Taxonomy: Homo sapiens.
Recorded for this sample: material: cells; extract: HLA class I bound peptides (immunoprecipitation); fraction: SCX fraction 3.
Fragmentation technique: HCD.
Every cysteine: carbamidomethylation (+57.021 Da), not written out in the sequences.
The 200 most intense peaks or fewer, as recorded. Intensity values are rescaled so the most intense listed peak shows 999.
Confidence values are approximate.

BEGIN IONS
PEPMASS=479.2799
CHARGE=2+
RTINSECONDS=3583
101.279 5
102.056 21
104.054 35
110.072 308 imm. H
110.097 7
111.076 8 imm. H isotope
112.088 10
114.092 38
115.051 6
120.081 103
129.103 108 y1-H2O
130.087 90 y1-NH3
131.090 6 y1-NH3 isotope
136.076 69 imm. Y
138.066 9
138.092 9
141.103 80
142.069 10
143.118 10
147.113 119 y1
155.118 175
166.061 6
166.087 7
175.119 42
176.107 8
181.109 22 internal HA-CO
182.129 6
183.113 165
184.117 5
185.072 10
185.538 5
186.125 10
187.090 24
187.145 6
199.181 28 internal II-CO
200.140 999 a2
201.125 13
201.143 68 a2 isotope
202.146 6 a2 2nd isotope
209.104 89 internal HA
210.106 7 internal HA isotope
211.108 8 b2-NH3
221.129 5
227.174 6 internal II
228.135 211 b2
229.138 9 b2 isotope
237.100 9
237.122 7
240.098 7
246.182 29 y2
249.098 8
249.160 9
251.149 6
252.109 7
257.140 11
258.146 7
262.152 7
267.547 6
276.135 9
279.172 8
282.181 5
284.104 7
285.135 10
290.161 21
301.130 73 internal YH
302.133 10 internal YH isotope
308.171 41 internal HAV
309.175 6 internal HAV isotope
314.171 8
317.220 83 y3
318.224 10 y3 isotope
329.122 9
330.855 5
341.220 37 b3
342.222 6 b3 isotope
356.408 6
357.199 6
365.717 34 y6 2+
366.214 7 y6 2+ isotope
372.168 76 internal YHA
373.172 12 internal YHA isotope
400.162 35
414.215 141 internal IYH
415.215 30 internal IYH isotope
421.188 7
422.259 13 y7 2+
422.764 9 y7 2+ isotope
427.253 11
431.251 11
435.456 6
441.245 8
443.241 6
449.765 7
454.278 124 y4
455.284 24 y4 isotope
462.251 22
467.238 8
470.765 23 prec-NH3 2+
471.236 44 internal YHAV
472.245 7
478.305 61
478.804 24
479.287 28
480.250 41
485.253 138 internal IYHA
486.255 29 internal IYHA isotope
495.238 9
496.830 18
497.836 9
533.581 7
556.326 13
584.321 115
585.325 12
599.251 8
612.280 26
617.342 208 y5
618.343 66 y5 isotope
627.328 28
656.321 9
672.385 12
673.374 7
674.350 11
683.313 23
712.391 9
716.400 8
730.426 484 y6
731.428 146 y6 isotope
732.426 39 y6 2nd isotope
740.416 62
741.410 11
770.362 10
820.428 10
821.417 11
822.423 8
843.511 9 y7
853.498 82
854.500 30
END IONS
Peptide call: NIIYHAVK
How sure: strong
Calculated monoisotopic mass: 956.5444 Da | Precursor mass error: +0.9 ppm | Intensity explained: 69% | Bonds covered: 7 of 7 | Observed mass: 956.545 Da | Order not fixed by the main ion series: none